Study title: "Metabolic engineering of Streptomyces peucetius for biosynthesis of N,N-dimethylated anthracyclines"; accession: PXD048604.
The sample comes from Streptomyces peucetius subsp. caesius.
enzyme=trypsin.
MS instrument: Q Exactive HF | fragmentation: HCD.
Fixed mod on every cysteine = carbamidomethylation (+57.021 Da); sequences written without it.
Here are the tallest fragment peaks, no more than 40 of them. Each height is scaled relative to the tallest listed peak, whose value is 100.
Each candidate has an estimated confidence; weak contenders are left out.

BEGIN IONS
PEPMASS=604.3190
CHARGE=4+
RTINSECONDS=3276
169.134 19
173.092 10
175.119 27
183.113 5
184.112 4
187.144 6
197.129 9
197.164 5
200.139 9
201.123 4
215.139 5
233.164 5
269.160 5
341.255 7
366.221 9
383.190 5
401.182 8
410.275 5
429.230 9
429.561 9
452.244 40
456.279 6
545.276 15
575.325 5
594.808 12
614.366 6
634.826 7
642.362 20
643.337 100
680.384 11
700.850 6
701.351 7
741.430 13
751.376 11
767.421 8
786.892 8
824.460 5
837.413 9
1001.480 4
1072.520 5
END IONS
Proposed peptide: KIVDWVTATDPVADGDRTWLR (99%)
PTMs: none
Molecular formula: C108H168N30O33
Theoretical neutral mass: 2413.2390 Da
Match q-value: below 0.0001
Precursor neutral mass: 2413.247 Da
Residues whose order the peaks leave open: K1-V3, A13-D14, G15-D16, T18-L20
Peaks accounted for: 643.34: y11^2 | 452.24: y7^2 | 175.12: y1 | 642.36: b5 | 169.13: int PV-28 | 545.28: y9^2 | 741.43: b6 | 594.81: y10^2 | 751.38: y13^2 | 173.09: int TA | 837.41: y15^2 | 366.22: y5^2 | 197.13: int PV | 429.56: y11^3 M+1 | 429.23: y11^3 | 401.18: int VDW | 786.89: y14^2 | 701.35: y12^2 M+1 | 634.83: y11-17^2 | 341.26: b3 | 614.37: a5 | 700.85: y12^2 | 456.28: b4 | 824.46: b7-18 | 1072.52: y9-17 | 575.33: y4 | 183.11: int VT-18 | 383.19: int DPVA | 1001.48: y8-17 | 201.12: int VT